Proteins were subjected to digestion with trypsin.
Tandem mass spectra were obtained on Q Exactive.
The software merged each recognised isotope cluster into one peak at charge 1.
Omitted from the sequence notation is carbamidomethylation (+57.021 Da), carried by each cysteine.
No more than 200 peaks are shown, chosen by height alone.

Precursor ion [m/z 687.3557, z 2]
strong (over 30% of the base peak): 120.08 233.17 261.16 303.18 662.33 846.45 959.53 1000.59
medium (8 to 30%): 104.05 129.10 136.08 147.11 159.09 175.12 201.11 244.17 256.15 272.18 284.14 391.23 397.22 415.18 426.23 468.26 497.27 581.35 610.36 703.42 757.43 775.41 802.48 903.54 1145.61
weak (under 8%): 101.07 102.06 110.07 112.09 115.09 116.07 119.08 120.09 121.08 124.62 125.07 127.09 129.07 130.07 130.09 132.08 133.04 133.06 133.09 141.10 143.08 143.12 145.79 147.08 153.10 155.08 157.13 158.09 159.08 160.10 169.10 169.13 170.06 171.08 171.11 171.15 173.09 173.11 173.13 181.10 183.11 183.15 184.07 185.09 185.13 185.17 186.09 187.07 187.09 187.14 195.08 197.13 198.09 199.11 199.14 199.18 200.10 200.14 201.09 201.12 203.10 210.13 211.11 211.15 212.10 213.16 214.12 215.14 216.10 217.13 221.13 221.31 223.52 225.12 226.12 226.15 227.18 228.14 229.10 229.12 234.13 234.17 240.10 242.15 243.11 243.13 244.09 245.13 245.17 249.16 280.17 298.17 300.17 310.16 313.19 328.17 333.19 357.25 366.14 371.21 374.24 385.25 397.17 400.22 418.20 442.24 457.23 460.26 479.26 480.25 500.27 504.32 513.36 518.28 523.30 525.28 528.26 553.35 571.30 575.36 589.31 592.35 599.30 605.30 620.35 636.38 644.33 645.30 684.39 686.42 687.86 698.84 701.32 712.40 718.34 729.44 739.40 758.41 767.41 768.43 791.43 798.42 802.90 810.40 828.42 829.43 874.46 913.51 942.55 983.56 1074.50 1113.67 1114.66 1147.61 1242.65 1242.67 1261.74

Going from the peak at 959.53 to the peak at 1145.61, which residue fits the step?
The peaks are 186.08 apart, matching tryptophan (W) with residue mass 186.08.

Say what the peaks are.
m/z 175.12: y1 +R
m/z 303.18: y2 +Q
m/z 418.20: y3 +D
m/z 662.33: y5 +PF
m/z 775.41: y6 +L
m/z 846.45: y7 +A
m/z 959.53: y8 +L
m/z 1145.61: y9 +W
m/z 1242.67: y10 +P
m/z 229.10: b2 +MP
m/z 415.18: b3 +W
m/z 528.26: b4 +L
m/z 599.30: b5 +A
m/z 158.09: y1-NH3
m/z 645.30: y5-NH3
m/z 397.17: b3-H2O
m/z 791.43: b7-H2O
m/z 201.11: a2
m/z 500.27: a4
m/z 571.30: a5
m/z 371.21: int(WLA)
m/z 397.22: int(PWL)
m/z 468.26: int(PWLA)
m/z 581.35: int(PWLAL)
m/z 101.07: immonium Q
m/z 104.05: immonium M
m/z 112.09: immonium R-NH3
m/z 120.08: immonium F
m/z 159.09: immonium W
m/z 121.08: immonium F M+1
m/z 160.10: immonium W M+1

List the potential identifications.
MPWLALPFDQR - 99%

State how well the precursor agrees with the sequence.
We calculate m/z 687.3554, so the error is +0.5 ppm.

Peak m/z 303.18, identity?
The m/z 303.18 peak is y2, meaning the last 2 residues (QR), charge 1+.

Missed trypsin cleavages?
Missed sites: 0.

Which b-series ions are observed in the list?
b2, b3, b4 and b5.